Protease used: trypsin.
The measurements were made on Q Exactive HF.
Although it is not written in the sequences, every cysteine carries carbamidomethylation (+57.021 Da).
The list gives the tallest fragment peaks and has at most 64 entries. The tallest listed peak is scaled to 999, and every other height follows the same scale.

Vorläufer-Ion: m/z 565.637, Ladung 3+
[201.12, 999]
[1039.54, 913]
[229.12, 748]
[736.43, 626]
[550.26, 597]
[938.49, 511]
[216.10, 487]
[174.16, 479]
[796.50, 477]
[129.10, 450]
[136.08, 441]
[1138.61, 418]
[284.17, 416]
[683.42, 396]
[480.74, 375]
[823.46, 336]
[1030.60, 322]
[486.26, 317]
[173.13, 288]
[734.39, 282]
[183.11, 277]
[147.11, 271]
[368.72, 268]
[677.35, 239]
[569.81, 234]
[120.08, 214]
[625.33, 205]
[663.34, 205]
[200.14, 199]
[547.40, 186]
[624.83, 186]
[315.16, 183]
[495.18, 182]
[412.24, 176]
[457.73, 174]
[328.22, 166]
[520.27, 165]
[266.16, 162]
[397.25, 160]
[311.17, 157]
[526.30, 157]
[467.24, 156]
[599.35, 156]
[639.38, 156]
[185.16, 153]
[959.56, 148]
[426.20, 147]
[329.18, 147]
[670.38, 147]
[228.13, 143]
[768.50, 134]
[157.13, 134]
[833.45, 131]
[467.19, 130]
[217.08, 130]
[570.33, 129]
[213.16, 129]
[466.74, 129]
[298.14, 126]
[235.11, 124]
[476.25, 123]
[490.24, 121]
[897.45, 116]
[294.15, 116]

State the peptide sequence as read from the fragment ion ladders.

Precursor m/z 565.637, charge 3+, neutral mass 1693.889 Da.

y ions: C-terminus first, starting mass water plus a proton (19.018):
y1 147.11: +128.09 = K
y2 284.17: +137.06 = H
y3 397.25: +113.08 = L/I
y4 526.30: +129.05 = E
y5 639.38: +113.08 = L/I
y6 736.43: +97.05 = P
y7 823.46: +87.03 = S
y8 938.49: +115.03 = D
y9 1039.54: +101.05 = T
y10 1138.61: +99.07 = V
The last y ion falls 556.29 short of MH+, which corresponds to a stretch of undetermined residues

Together the steps give (556.29 Da)VTDSPLELHK, with each open stretch written as its mass. Any L could be I.

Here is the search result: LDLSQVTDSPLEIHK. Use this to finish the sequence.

- LDLSQ: calculated 556.286, observed 556.29
The peptide's calculated mass is 1693.889 Da.

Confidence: 0.99
Peak annotations: a2 at 201.12 | y9 at 1039.54 | b2 at 229.12 | y6 at 736.43 | y8 at 938.49 | int. SQ at 216.10 | y1-H2O at 129.10 | y10 at 1138.61 | y2 at 284.17 | y7 at 823.46 | y1 at 147.11 | y6 2+ at 368.72 | y12 2+ at 677.35 | y10 2+ at 569.81 | y11-NH3 2+ at 625.33 | int. QV-CO at 200.14 | y11-H2O 2+ at 624.83 | int. SQV at 315.16 | y7 2+ at 412.24 | y9 2+ at 520.27 | y2-H2O at 266.16 | y3 at 397.25 | int. LSQ-H2O at 311.17 | y4 at 526.30 | y5 at 639.38 | int. LSQ at 329.18 | int. QV at 228.13 | int. TD at 217.08